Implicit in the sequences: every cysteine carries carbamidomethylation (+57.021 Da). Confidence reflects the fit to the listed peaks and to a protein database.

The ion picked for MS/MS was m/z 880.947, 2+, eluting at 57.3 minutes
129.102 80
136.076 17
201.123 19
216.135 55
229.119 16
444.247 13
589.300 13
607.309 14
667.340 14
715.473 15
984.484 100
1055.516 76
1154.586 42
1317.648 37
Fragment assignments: 667.340 = y6, 984.484 = y9, 1055.516 = y10, 1154.586 = y11, 1317.648 = y12, 229.119 = b2, 444.247 = b4, 607.309 = b5, 129.102 = y1-H2O, 589.300 = b5-H2O, 201.123 = a2, 216.135 = int SK, 136.076 = immonium Y
Likeliest peptide: DLSKYVAPGYTYNAAK
ID confidence: strong
Mods: none
Chemical formula: C81H121N19O25
Explained intensity: 97%
Bond coverage: 6 of 15
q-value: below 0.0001
Protein match: Peptide ABC transporter substrate-binding protein (IGS65_006550, A0AAX1K1D8)
Residues: 357-372
Taxon: Streptococcus mutans
Measured neutral mass: 1759.879 Da

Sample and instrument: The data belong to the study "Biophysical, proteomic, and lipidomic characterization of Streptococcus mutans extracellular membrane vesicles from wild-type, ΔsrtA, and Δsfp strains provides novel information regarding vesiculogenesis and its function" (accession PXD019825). Sample: Streptococcus mutans serotype C. Conditions of this sample: material: cytoplasmic membrane; medium: Terleckyj defined medium; genotype: srtA deletion. The proteins had been digested by trypsin. MS/MS acquired on Q Exactive HF.